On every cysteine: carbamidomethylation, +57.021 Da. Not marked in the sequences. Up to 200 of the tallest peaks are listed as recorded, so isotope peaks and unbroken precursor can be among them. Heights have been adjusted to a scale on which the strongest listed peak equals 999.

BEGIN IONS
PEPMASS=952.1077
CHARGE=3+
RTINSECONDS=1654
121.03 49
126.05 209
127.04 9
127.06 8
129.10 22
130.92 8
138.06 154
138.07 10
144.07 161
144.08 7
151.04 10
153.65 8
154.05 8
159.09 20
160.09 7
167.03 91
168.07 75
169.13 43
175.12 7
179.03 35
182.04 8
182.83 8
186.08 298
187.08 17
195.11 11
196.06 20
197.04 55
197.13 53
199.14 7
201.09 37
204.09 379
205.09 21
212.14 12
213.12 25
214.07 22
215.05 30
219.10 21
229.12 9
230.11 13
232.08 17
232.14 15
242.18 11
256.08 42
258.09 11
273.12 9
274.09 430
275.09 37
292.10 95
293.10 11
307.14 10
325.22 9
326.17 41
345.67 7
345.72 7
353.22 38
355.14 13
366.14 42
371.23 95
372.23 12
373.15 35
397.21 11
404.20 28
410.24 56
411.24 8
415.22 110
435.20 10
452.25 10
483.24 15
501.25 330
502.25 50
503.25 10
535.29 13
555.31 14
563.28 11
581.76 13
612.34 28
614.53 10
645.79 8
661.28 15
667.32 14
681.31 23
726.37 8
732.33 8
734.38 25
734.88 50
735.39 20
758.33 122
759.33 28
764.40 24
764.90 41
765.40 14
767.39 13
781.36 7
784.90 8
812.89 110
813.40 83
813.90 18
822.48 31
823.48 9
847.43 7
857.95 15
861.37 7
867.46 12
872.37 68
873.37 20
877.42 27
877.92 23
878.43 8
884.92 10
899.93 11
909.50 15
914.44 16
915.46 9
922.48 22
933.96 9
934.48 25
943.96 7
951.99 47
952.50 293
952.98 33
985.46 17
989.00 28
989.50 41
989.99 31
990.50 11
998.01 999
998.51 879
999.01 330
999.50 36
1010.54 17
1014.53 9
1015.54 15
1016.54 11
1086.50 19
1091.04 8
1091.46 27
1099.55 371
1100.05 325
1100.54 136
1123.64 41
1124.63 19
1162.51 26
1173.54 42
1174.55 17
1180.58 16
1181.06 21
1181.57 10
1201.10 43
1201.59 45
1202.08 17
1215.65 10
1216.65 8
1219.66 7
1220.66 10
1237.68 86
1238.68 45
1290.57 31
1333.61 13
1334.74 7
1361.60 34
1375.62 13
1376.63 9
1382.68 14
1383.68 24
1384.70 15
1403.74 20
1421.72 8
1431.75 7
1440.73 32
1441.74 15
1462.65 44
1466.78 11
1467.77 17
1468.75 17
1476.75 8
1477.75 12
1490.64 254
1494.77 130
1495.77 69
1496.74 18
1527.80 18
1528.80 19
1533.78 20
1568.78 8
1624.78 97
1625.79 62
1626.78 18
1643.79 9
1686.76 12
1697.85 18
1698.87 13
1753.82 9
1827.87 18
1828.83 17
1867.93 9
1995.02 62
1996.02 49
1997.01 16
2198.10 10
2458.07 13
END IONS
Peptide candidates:
  KLEPSGPISTINPCPPCK with O-linked sugar of composition HexNAc2Hex1NeuAc1 (+859.307 Da); the site is not settled: 90%
Precursor neutral mass: 2853.301 Da
Ions assigned: 404.20 y3; 501.25 y4; 661.28 y5; 758.33 y6; 872.37 y7; 985.46 y8; 1086.50 y9; 1173.54 y10; 1383.68 y12; 1624.78 y15; 812.89 y15(2+); 877.42 y16(2+); 371.23 b3; 555.31 b5; 612.34 b6; 822.48 b8; 909.50 b9; 1010.54 b10; 1123.64 b11; 1237.68 b12; 1494.77 b14; 483.24 y4-H2O; 353.22 b3-H2O; 1477.75 b14-NH3; 1466.78 a14; 138.06 HexNAc fragment oxonium; 144.07 HexNAc fragment oxonium; 168.07 HexNAc-2H2O oxonium; 186.08 HexNAc-H2O oxonium; 204.09 HexNAc oxonium; 274.09 NeuAc-H2O oxonium; 292.10 NeuAc oxonium; 366.14 HexHexNAc oxonium; 998.01 Y0(2+); 1099.55 Y1(2+); 1995.02 Y0; 195.11 PP internal; 258.09 PC internal; 355.14 PCP internal; 452.25 PSGPI internal; 187.08 HexNAc-H2O oxonium+i; 205.09 HexNAc oxonium+i; 275.09 NeuAc-H2O oxonium+i; 293.10 NeuAc oxonium+i; 372.23 b3+i; 502.25 y4+i; 759.33 y6+i; 813.40 y15(2+)+i; 813.90 y15(2+)+2i; 823.48 b8+i; 873.37 y7+i; 877.92 y16(2+)+i; 878.43 y16(2+)+2i; 998.51 Y0(2+)+i; 999.01 Y0(2+)+2i; 1100.05 Y1(2+)+i; 1100.54 Y1(2+)+2i; 1124.63 b11+i; 1174.55 y10+i; 1238.68 b12+i; 1384.70 y12+i; 1467.77 a14+i; 1495.77 b14+i; 1625.79 y15+i; 1626.78 y15+2i; 1996.02 Y0+i; 1997.01 Y0+2i

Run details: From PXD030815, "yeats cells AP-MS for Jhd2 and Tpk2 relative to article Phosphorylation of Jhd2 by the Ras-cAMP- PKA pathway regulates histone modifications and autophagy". The sample was prepared from Saccharomyces cerevisiae. Digestion was done with trypsin. Spectra were recorded on Q Exactive HF using HCD fragmentation.